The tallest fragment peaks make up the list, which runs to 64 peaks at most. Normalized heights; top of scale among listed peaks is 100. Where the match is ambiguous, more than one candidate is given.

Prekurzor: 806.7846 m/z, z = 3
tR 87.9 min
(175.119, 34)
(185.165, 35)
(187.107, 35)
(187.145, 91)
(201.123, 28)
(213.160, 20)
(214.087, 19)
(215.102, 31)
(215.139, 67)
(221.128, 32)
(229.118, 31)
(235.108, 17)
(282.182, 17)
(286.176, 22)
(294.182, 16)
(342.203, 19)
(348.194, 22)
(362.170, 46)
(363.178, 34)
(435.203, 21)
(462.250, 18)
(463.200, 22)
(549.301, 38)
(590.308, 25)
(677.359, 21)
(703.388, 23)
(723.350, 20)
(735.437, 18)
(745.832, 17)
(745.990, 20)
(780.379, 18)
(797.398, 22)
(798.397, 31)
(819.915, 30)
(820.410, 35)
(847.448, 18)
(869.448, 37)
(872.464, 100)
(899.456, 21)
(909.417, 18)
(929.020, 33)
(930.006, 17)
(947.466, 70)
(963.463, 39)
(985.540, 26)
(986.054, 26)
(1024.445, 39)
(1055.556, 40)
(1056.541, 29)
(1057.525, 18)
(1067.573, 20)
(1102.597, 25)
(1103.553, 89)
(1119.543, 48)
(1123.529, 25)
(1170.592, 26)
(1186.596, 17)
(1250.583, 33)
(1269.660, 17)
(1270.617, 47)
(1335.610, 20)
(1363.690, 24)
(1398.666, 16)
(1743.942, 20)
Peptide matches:
1) TLAYLLPAIVH[Carbamidomethyl]INHQPYLER | 0.35
2) TLAYLLPAIVHINH[Carbamidomethyl]QPYLER | 0.05
3) other | 0.60
Observed mass: 2417.332 Da
Ion assignments (first sequence): 175.119: y1, 677.359: y5, 1056.541: y8, 1363.690: y10, 1743.942: y14, 872.464: y14^2, 929.020: y15^2, 985.540: y16^2, 1102.597: y18^2, 215.139: b2, 286.176: b3, 187.145: a2, 282.182: internal-LPA, 348.194: internal-LAY, 363.178: internal-HQP

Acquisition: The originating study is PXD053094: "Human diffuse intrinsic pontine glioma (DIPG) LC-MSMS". Source species: Homo sapiens. Experimental condition: material: anti-Flag immunoprecipitate from whole-cell lysate; extract: Flag affinity pull-down, SDS-PAGE gel bands. Proteolytic enzyme: trypsin. Note that the data were acquired on Q Exactive HF with HCD fragmentation.